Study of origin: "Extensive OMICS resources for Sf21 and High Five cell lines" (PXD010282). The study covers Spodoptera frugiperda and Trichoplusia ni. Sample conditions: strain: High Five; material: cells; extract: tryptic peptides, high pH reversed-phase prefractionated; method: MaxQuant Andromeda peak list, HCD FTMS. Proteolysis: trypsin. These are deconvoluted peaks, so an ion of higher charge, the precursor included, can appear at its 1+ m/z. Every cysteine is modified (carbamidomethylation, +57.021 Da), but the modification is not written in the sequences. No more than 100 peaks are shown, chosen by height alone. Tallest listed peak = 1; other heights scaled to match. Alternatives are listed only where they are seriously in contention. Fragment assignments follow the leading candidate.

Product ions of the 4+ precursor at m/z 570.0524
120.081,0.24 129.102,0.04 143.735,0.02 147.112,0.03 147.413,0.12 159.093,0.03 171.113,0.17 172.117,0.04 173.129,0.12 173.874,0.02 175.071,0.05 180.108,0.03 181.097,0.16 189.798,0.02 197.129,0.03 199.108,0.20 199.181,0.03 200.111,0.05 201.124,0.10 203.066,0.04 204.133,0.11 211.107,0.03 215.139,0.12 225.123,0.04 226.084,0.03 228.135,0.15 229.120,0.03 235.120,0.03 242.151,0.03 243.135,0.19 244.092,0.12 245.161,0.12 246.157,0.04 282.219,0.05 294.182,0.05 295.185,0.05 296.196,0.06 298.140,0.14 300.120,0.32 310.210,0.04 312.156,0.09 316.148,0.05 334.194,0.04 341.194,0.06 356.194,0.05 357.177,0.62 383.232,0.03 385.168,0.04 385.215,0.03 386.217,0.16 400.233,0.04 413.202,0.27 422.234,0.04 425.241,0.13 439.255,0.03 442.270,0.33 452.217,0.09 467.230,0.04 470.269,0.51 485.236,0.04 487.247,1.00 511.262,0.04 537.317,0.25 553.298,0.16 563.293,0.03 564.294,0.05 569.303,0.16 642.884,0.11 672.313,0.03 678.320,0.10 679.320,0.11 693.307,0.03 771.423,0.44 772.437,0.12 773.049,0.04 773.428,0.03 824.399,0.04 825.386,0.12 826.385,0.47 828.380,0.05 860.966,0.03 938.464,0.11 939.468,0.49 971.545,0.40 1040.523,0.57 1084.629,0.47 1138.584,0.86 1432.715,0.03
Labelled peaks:
m/z 357.177: LEN internal
m/z 1084.629: y10
m/z 771.423: y7
m/z 971.545: y9
m/z 537.317: y5
m/z 120.081: imm(F)
m/z 386.217: y7^2
m/z 298.140: b3-H2O
m/z 204.133: y2
m/z 642.884: y12^2
m/z 341.194: y3
m/z 316.148: b3
m/z 828.380: b8-H2O
m/z 175.071: a2
m/z 203.066: b2
m/z 129.102: y1-H2O
m/z 672.313: b6
m/z 147.112: y1
Hits:
1. DSLLENSSFSIISLPHPVHGK - 0.99
Modified residues: none | Chemical formula: C102H161N27O32 | Error: +0.2 ppm | Backbone bonds with an ion: 11 of 20 | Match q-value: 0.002 | Stretches of unproven order: D1-S2, L4-N6, S7-F9, S10-I11, S13-L14, P15-H16, P17-V18